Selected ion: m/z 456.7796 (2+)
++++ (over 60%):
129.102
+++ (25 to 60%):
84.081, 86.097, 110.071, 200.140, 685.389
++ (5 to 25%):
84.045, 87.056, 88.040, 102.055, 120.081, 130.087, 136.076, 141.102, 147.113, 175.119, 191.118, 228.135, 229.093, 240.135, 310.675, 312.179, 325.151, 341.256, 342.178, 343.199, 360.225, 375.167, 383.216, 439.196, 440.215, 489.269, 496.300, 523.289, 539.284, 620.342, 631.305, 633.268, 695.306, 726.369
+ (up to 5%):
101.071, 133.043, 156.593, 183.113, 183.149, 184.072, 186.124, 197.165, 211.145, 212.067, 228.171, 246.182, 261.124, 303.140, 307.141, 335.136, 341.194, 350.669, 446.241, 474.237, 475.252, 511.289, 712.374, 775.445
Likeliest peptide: VKPLN[Deamidated]NVK
Match probability: 95%
Chemical formula: C41H73N11O12
Error: +0.7 ppm
Intensity explained: 45%
Backbone bonds with an ion: 5 of 7
Measured neutral mass: 911.545 Da
Order taken from the database: V1-K2, P3-L4
Peak annotations:
| m/z | ion |
|---|---|
| 84.08 | imm(K-17) |
| 86.10 | imm(L/I) |
| 87.06 | imm(N) |
| 129.10 | y1-18 |
| 130.09 | y1-17 |
| 147.11 | y1 |
| 211.15 | b2-17 |
| 228.17 | b2 |
| 246.18 | y2 |
| 343.20 | y6^2 |
| 360.23 | y3 |
| 440.22 | internal-PLN[Deamidated]N |
| 475.25 | y4 |
| 539.28 | internal-PLN[Deamidated]NV |
| 685.39 | y6 |

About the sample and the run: Material from Borreliella burgdorferi was analysed. Experimental condition: run type: fraction series; strain: B31-5A4; extract: total proteome, high pH reversed-phase fractionation; fraction: fraction 10.